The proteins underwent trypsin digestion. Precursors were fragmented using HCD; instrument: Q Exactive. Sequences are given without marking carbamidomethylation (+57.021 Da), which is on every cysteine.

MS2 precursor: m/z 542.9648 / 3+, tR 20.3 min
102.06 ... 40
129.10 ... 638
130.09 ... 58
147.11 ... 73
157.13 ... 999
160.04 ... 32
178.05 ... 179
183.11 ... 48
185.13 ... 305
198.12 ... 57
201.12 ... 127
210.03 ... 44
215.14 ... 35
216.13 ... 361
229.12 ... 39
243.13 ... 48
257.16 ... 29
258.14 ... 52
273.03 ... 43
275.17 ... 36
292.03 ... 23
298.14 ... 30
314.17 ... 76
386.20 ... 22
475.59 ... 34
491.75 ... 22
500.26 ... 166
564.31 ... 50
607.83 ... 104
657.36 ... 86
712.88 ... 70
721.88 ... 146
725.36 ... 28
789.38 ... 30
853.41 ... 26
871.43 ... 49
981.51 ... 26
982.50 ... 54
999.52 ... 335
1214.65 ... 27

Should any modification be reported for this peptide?
No modification to report.

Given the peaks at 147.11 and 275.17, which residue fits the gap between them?
The residue matching the gap of 128.06 is glutamine (Q), residue mass 128.06.

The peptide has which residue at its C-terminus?
Lysine (K).

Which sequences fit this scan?
AIEVSKPINRDEQK
Match confidence: 0.99

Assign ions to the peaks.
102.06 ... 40 imm. E
129.10 ... 638 y1-H2O+
130.09 ... 58 y1-NH3+
147.11 ... 73 y1+
157.13 ... 999 a2+
160.04 ... 32 none
178.05 ... 179 none
183.11 ... 48 none
185.13 ... 305 b2+
198.12 ... 57 int(SK-H2O)
201.12 ... 127 int(EV-CO)
210.03 ... 44 none
215.14 ... 35 int(IE-CO)
216.13 ... 361 int(SK)
229.12 ... 39 int(EV)
243.13 ... 48 int(IE)
257.16 ... 29 y2-H2O+
258.14 ... 52 y2-NH3+
273.03 ... 43 none
275.17 ... 36 y2+
292.03 ... 23 none
298.14 ... 30 none
314.17 ... 76 b3+
386.20 ... 22 y3-H2O+
475.59 ... 34 none
491.75 ... 22 y8-NH3++
500.26 ... 166 none
564.31 ... 50 y9++
607.83 ... 104 y10++
657.36 ... 86 y11++
712.88 ... 70 y12-H2O++
721.88 ... 146 y12++
725.36 ... 28 int(PINRDE)
789.38 ... 30 y6+
853.41 ... 26 none
871.43 ... 49 none
981.51 ... 26 y8-H2O+
982.50 ... 54 y8-NH3+
999.52 ... 335 y8+
1214.65 ... 27 y10+

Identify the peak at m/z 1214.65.
The peak at m/z 1214.65 is the ion y10+, which here means the last 10 residues (SKPINRDEQK), charge 1+.

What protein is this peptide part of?
VWFD domain-containing protein (A0A1I8H5S9), residues 1863 to 1876; the same sequence is also encoded elsewhere (other genes: 3).

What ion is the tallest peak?
The signal at m/z 157.13 corresponds to a2+, namely the first 2 residues (AI), charge 1+, minus CO.

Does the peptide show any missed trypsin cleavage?
Total missed: 1 (after R10).